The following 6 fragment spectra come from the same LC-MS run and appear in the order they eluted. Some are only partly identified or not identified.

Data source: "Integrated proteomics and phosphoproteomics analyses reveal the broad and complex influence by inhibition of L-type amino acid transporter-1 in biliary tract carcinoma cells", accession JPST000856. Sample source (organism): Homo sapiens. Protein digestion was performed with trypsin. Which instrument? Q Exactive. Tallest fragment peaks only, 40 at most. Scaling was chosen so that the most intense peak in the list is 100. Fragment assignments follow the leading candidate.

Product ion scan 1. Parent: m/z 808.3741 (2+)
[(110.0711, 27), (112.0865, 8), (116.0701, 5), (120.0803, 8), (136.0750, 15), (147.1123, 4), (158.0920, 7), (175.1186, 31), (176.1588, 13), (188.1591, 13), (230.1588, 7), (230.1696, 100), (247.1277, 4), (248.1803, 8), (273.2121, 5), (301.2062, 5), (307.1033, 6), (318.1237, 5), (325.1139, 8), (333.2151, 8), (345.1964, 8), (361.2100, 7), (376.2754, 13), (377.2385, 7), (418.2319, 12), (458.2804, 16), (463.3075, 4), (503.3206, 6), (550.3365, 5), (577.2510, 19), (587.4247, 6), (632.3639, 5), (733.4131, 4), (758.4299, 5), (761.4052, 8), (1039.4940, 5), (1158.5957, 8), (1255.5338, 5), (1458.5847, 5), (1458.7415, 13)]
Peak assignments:
y1+ 175.1186
y4+ 577.2510
y10+ 1255.5338
b1+ 361.2100
b2+ 418.2319
b4+ 632.3639
b5+ 761.4052
b7+ 1039.4940
y1-NH3+ 158.0920
y2-NH3+ 318.1237
a1+ 333.2151
a3+ 503.3206
a5+ 733.4131
immonium R-NH3 112.0865
immonium Y 136.0750
tag ion 230.1696
Sequences that fit:
- [TMT6plex]-MGITEYN[Deamidated]NQC[Carbamidomethyl]R: 98%
Mods: a TMT 6/10/11-plex tag on the N-terminus, deamidation on N7 and carbamidomethylation on C10 | Mass error: +0.2 ppm | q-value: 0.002 | Source protein: Isoleucine--tRNA ligase, cytoplasmic (IARS1, P41252) | Residues: 111-121 | Neutral mass: 1614.734 Da

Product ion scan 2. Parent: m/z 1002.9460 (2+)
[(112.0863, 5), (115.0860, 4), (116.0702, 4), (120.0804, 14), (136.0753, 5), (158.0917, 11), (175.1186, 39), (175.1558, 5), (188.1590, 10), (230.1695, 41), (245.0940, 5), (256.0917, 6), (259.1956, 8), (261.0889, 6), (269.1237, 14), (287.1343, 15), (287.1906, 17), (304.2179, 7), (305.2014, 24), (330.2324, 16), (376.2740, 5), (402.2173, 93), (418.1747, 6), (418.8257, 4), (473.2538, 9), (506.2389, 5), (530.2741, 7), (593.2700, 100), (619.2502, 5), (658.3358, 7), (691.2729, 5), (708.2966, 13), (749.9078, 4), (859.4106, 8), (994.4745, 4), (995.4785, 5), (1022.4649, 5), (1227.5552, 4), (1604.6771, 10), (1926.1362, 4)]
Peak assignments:
y1+ 175.1186
y4+ 506.2389
y5+ 593.2700
y6+ 708.2966
b1+ 287.1906
b2+ 402.2173
b3+ 473.2538
b4+ 530.2741
b5+ 658.3358
b7+ 859.4106
b8+ 1022.4649
y1-NH3+ 158.0917
y2-NH3+ 287.1343
y3-NH3+ 418.1747
y6-NH3+ 691.2729
a1+ 259.1956
a8+ 994.4745
internal ME 261.0889
immonium R-NH3 112.0863
immonium F 120.0804
immonium Y 136.0753
tag ion 230.1695
a8+ isotope 995.4785
Sequences that fit:
- [TMT6plex]-GN[Deamidated]AGQSNYGFAN[Deamidated]SAMER: 99%
Mods: a TMT 6/10/11-plex tag on the N-terminus, deamidation on N2 and deamidation on N12 | Mass error: -3.6 ppm | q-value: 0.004 | Source protein: Fatty acid synthase (FASN, P49327) | Residues: 2027-2043 | Neutral mass: 2003.877 Da

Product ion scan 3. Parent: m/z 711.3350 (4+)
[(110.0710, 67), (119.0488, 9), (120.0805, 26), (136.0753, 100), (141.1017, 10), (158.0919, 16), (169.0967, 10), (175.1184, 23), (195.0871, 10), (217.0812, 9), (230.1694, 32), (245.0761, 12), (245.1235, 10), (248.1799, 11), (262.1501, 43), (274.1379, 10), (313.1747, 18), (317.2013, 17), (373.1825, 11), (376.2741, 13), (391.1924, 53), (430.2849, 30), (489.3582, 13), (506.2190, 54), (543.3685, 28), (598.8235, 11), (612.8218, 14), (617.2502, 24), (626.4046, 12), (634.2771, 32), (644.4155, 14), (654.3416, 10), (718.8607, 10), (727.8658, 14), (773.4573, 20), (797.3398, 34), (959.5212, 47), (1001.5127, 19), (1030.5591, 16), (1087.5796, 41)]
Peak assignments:
y1+ 175.1184
y2+ 262.1501
y3+ 391.1924
y4+ 506.2190
y5+ 634.2771
y6+ 797.3398
b1+ 317.2013
b2+ 430.2849
b3+ 543.3685
b4+ 644.4155
b5+ 773.4573
b7+ 959.5212
b8+ 1030.5591
b9+ 1087.5796
b10++ 612.8218
b12++ 727.8658
y1-NH3+ 158.0919
y2-NH3+ 245.1235
y3-H2O+ 373.1825
y5-NH3+ 617.2502
b4-H2O+ 626.4046
b11-H2O++ 654.3416
b12-H2O++ 718.8607
internal GH 195.0871
internal TD 217.0812
internal DE 245.0761
immonium H 110.0710
immonium F 120.0805
immonium Y 136.0753
tag ion 230.1694
Sequences that fit:
- [TMT6plex]-SLLTEADAGHTEFTDEVYQN[Deamidated]ESR: 99%
Mods: a TMT 6/10/11-plex tag on the N-terminus and deamidation on N20 | Mass error: -1.2 ppm | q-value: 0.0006 | Source protein: Myoferlin (MYOF, Q9NZM1) | Residues: 918-940 | Neutral mass: 2841.311 Da

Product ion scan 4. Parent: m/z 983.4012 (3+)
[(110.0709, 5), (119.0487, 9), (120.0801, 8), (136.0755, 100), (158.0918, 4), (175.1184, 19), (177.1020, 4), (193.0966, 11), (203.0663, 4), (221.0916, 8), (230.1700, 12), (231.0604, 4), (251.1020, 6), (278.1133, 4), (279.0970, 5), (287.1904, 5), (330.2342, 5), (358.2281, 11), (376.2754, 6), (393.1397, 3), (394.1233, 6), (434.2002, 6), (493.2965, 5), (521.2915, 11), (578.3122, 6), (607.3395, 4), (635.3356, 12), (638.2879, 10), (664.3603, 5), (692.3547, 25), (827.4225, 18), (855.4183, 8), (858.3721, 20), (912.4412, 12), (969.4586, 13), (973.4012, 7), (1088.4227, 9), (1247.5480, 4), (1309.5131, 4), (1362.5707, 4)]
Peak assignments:
y1+ 175.1184
y4+ 434.2002
y6+ 638.2879
y8+ 858.3721
y9+ 973.4012
y10+ 1088.4227
b1+ 287.1904
b2+ 358.2281
b3+ 521.2915
b4+ 578.3122
b5+ 635.3356
b6+ 692.3547
b7+ 855.4183
b8+ 912.4412
b9+ 969.4586
b11+ 1247.5480
b12+ 1362.5707
y1-NH3+ 158.0918
a2+ 330.2342
a3+ 493.2965
a5+ 607.3395
a6+ 664.3603
a7+ 827.4225
internal YG-CO 193.0966
internal SD 203.0663
internal YG 221.0916
internal DD 231.0604
internal YD-CO 251.1020
internal YN 278.1133
internal YD 279.0970
internal DYN 393.1397
internal YDD 394.1233
immonium F 120.0801
immonium Y 136.0755
tag ion 230.1700
Sequences that fit:
- [TMT6plex]-GAYGGGYGGYDDYNGYN[Deamidated]DGYGFGSDR isolated at M+1: 60%
- [TMT6plex]-GAYGGGYGGYDDYN[Deamidated]GYN[Deamidated]DGYGFGSDR: 15%
- [TMT6plex]-GAYGGGYGGYDDYN[Deamidated]GYNDGYGFGSDR isolated at M+1: 10%
The 1 Da shift has two readings: isotope or deamidation.
Source protein: Heterogeneous nuclear ribonucleoprotein H (HNRNPH1, P31943) | Residues: 234-259 | Neutral mass: 2947.182 Da (M+1 peak)

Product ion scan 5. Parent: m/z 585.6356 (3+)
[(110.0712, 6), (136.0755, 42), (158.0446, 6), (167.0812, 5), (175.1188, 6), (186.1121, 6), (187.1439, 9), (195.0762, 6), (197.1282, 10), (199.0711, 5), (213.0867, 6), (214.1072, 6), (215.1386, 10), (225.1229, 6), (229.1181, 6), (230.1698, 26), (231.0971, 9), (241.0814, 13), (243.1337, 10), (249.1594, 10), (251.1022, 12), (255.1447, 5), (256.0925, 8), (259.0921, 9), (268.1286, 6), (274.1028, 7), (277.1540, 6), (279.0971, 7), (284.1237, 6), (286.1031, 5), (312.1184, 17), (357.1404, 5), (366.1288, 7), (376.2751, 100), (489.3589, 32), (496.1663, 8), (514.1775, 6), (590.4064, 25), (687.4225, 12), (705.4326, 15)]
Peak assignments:
y1+ 376.2751
y2+ 489.3589
y3+ 590.4064
y4+ 705.4326
b2+ 259.0921
y4-H2O+ 687.4225
b2-H2O+ 241.0814
b3-H2O+ 312.1184
b5-H2O+ 514.1775
a2+ 231.0971
internal TI-CO 187.1439
internal TI-H2O 197.1282
internal TI 215.1386
internal LE-H2O 225.1229
internal LD 229.1181
internal LE 243.1337
internal YL-CO 249.1594
internal DY-CO 251.1022
internal ASD-H2O 256.0925
internal ASD 274.1028
internal YL 277.1540
internal DY 279.0971
internal SDY 366.1288
immonium Y 136.0755
tag ion 230.1698
Sequences that fit:
- EEASDYLELDTIK[TMT6plex]: 90%
Mods: a TMT 6/10/11-plex tag on K13 | Mass error: +1.4 ppm | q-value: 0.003 | Source protein: Endoplasmin (HSP90B1, P14625) | Residues: 253-265 | Neutral mass: 1753.885 Da

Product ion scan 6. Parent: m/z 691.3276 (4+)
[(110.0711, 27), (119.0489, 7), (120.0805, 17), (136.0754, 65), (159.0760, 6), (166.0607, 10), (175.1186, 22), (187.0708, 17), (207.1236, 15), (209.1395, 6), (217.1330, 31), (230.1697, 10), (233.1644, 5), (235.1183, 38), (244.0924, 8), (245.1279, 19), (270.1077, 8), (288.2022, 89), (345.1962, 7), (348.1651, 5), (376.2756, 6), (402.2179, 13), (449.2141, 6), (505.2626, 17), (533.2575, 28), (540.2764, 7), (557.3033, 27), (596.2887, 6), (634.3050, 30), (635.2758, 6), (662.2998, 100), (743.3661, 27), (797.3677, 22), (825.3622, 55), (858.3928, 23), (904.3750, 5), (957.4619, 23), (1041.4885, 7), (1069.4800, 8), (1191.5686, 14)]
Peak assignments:
y1+ 175.1186
y2+ 288.2022
y5+ 557.3033
y7+ 743.3661
y8+ 858.3928
y9+ 957.4619
y11+ 1191.5686
y11++ 596.2887
b1+ 345.1962
b2+ 402.2179
b3+ 533.2575
b4+ 662.2998
b5+ 825.3622
y5-NH3+ 540.2764
y19-H2O++ 1041.4885
a3+ 505.2626
a4+ 634.3050
a5+ 797.3677
internal GE-CO 159.0760
internal GE 187.0708
internal PH-CO 207.1236
internal PH 235.1183
internal GEG 244.0924
internal PGD 270.1077
internal PHVD 449.2141
internal PHVDGE 635.2758
immonium H 110.0711
immonium F 120.0805
immonium Y 136.0754
tag ion 230.1697
Sequences that fit:
- [TMT6plex]-DGMEYP[Oxidation]FIGEGEPHVDGEPGDLR isolated at M+1: 85%
Mods: a TMT 6/10/11-plex tag on the N-terminus and oxidation on P6 | Source protein: DnaJ homolog subfamily B member 11 (DNAJB11, Q9UBS4) | Residues: 218-240 | Neutral mass: 2761.281 Da (M+1 peak)